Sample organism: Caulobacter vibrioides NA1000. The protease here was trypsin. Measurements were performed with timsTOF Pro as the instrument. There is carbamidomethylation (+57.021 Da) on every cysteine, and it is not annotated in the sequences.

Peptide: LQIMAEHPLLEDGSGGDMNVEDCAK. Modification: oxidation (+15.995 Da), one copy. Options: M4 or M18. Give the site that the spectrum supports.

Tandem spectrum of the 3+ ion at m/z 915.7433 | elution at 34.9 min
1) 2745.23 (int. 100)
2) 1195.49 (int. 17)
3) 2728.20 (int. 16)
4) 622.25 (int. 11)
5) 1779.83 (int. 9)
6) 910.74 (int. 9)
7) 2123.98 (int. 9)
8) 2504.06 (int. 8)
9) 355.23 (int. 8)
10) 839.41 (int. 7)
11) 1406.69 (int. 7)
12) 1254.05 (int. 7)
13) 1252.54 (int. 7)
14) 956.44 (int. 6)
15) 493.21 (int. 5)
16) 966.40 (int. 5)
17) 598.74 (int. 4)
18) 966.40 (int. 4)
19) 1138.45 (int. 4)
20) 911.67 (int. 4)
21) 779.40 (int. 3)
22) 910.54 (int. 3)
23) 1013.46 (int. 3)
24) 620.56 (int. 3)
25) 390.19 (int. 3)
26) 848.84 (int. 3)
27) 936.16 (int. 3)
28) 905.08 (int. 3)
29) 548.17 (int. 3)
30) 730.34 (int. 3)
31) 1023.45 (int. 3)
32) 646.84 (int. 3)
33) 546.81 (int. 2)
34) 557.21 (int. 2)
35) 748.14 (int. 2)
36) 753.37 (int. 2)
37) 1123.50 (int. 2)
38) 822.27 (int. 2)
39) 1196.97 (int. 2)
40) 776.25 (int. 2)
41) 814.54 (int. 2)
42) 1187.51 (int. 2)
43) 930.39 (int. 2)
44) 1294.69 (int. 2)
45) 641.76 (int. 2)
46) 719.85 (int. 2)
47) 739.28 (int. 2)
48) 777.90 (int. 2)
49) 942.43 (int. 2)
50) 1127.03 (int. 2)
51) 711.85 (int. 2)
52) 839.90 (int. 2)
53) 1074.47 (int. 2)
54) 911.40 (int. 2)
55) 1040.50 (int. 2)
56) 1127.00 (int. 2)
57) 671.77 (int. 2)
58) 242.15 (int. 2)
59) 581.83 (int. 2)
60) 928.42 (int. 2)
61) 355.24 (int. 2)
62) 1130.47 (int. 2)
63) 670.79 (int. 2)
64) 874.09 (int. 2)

Modified at M4: LQIM(ox)AEHPLLEDGSGGDMNVEDCAK. The ion evidence from b7 at 839.41, y11 at 1195.49 and b17 at 1779.83 matches a modified M4 and not a modification on M18.

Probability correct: 99%
Peaks accounted for: [(242.15, "b2"), (355.24, "b3"), (493.21, "y4"), (581.83, "b10(2+)"), (622.25, "y5"), (641.76, "y12(2+)"), (839.41, "b7"), (848.84, "y16(2+)"), (966.40, "y8"), (1127.00, "b21(2+)"), (1138.45, "y10"), (1187.51, "y22-NH3(2+)"), (1195.49, "y11"), (1252.54, "y23(2+)"), (1406.69, "b12"), (1779.83, "b17"), (2123.98, "b20"), (2504.06, "y23"), (2745.23, "precursor")]